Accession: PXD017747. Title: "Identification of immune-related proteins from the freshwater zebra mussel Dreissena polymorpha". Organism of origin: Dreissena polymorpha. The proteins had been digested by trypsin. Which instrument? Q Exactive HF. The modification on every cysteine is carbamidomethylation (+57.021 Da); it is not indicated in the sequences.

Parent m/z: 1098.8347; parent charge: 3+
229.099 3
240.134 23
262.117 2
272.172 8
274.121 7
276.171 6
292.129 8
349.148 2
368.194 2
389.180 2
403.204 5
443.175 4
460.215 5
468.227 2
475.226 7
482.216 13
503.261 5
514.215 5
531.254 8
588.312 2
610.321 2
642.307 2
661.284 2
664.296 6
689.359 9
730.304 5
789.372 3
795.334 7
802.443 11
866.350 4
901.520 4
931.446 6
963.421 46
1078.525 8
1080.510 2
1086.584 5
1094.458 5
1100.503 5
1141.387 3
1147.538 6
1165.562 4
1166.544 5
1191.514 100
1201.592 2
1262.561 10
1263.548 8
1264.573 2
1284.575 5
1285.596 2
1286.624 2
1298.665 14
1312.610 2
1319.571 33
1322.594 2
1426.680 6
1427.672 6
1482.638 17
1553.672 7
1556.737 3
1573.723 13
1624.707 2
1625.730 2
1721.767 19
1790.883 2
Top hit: AAFKPSEEAFSFGGFPAAYGAPMPAMCTMPR
Est. probability: 0.99
Modifications: only the fixed ones | Molecular formula: C149H216N36O41S4 | Precursor mass error: +0.5 ppm | Matched intensity: 77% | Backbone bonds with an ion: 18 of 30 | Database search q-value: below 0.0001 | Protein's organism: Dreissena polymorpha | Residues whose order the peaks leave open: A1-A9, P24-A25, C27-T28, P30-R31
Matched peaks: 229.099 is int PM | 240.134 is int PAA | 262.117 is int FGG | 272.172 is y2 | 274.121 is int SFG-H2O | 276.171 is int FK | 292.129 is int SFG | 349.148 is int SFGG | 389.180 is int YGAP | 403.204 is y3 | 443.175 is int PSEE | 482.216 is y8(2+) | 514.215 is int PSEEA | 531.254 is b10-NH3(2+) | 661.284 is int PSEEAF | 664.296 is y5 | 795.334 is y6 | 931.446 is b9 | 963.421 is y8 | 1078.525 is b10 | 1094.458 is y9 | 1147.538 is b11-H2O | 1165.562 is b11 | 1166.544 is b23(2+) | 1191.514 is y10 | 1262.561 is y11 | 1312.610 is b12 | 1319.571 is y12 | 1426.680 is b14 | 1427.672 is b14 13C | 1482.638 is y13 | 1553.672 is y14 | 1573.723 is b15 | 1624.707 is y15 | 1721.767 is y16